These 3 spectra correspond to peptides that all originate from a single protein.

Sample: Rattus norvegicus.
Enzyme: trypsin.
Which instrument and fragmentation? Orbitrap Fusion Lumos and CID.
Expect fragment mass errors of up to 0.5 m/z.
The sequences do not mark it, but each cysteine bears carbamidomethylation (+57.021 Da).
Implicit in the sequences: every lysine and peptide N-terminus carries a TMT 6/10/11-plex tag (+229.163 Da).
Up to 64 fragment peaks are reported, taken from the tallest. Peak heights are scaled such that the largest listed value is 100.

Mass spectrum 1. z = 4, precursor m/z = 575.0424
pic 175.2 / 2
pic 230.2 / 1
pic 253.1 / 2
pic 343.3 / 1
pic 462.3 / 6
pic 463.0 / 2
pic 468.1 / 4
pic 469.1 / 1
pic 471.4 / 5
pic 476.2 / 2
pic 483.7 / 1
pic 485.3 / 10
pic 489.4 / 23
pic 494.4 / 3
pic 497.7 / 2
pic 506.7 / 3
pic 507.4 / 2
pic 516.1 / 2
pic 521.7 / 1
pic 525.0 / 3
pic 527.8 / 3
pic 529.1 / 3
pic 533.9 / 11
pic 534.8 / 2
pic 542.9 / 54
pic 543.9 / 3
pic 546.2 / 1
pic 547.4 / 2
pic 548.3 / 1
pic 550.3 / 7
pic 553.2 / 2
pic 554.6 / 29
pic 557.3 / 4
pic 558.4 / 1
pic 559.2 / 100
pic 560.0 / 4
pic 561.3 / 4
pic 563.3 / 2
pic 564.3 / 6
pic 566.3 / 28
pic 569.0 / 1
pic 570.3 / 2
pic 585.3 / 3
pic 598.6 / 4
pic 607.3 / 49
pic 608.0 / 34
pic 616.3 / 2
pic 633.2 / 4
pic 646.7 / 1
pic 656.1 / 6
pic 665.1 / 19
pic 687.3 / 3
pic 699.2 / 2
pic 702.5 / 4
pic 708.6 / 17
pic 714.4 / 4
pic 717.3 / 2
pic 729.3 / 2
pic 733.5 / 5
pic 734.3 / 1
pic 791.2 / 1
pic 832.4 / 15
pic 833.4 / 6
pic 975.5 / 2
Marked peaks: {"585.3": "y5", "494.4": "y8++", "559.2": "y9++", "607.3": "y10++", "665.1": "y11++", "733.5": "y12++", "489.4": "y12+++", "529.1": "b2", "616.3": "b3", "832.4": "b5", "542.9": "b7++", "708.6": "b16+++", "533.9": "b7-H2O++", "485.3": "b6++ or y8-H2O++", "833.4": "b5 13C"}
Proposed peptide: LWSTDHDPEM[Oxidation]VRPALER (confidence 99%)

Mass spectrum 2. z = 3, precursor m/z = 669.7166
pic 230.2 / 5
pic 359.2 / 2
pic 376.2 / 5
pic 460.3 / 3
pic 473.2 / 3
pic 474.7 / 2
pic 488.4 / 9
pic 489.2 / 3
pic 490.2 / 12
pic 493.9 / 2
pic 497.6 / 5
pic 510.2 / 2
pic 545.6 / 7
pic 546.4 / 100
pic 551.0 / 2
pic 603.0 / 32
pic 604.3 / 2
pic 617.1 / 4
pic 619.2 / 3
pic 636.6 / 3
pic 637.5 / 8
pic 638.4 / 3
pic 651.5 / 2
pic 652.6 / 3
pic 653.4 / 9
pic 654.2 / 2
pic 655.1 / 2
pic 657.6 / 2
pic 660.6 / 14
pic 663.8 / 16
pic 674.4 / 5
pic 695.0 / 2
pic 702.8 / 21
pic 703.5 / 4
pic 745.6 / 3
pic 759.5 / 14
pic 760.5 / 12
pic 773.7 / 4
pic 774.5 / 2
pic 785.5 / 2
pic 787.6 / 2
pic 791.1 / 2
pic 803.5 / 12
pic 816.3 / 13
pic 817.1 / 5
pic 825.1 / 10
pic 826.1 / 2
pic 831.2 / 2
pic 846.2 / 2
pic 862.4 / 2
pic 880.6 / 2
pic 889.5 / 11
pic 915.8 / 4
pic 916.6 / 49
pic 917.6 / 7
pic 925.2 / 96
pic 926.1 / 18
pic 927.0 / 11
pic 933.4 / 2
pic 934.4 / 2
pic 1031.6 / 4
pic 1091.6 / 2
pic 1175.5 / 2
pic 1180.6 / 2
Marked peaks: {"376.2": "y1", "490.2": "y2", "674.4": "y4", "803.5": "y5", "916.6": "y6", "1031.6": "y7", "695.0": "y8++", "825.1": "y10++", "488.4": "b2", "619.2": "b3", "1091.6": "b5", "546.4": "b5++", "603.0": "b6++", "702.8": "b8++", "759.5": "b9++", "460.3": "a2", "663.8": "prec-H2O+++", "489.2": "b2 13C", "917.6": "y6 13C"}
Proposed peptide: EEMKDIEALNK (confidence 99%)

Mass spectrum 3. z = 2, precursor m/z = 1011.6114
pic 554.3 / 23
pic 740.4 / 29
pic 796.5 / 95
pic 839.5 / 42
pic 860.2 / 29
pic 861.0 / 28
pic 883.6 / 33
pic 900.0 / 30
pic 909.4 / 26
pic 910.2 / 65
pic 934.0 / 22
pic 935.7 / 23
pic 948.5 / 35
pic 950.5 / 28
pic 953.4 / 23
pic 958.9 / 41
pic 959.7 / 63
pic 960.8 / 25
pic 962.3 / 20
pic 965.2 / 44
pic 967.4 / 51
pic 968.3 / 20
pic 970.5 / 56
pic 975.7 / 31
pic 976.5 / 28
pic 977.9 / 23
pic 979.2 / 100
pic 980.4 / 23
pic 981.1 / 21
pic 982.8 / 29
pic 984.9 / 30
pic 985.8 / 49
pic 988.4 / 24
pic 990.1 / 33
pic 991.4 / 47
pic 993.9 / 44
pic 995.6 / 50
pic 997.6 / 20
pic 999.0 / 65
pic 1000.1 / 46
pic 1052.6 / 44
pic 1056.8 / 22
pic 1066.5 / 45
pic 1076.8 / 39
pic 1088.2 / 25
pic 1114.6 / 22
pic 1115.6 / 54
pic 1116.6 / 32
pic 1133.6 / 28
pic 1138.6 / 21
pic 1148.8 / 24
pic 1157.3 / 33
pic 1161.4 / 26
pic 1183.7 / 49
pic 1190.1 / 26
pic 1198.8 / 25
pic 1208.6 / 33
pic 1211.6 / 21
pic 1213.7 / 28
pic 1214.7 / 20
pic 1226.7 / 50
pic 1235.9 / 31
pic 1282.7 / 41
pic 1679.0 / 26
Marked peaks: {"796.5": "y5", "883.6": "y6", "970.5": "y7", "1183.7": "y9", "1282.7": "y10", "1679.0": "y13", "554.3": "b3", "740.4": "b4", "839.5": "b5", "1052.6": "b7", "1226.7": "b9"}
Proposed peptide: NPLWVNVSSPPLLK (confidence 99%)

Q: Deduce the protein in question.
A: Aldo-keto reductase family 1 member D1 (Akr1d1, P31210).

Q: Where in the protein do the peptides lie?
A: LWSTDHDPEMVRPALER (87-103), NPLWVNVSSPPLLK (227-240), EEMKDIEALNK (294-304).

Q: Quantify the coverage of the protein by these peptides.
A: Coverage by residue: 42 of 326 (13%).